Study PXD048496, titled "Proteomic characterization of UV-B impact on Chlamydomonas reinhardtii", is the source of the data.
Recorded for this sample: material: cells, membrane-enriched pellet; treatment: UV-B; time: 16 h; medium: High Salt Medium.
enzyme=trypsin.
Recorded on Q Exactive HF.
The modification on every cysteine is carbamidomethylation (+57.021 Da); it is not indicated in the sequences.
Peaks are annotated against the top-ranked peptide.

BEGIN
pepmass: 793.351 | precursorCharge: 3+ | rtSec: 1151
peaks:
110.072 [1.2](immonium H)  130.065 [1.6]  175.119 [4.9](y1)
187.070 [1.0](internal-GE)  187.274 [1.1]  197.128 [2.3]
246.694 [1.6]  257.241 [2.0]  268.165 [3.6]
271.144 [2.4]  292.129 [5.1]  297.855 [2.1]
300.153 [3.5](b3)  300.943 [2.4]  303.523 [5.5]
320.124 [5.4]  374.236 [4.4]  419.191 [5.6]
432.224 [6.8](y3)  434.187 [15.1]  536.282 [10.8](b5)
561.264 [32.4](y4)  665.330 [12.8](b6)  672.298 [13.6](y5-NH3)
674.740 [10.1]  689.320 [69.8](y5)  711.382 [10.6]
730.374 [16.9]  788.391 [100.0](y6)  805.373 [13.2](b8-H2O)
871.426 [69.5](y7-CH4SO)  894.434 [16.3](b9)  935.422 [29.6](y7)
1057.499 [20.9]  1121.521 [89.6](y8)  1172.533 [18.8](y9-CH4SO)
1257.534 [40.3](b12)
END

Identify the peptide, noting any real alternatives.
IGEVHEGTATM(ox)DWM(ox)VQEQER - firm, 99%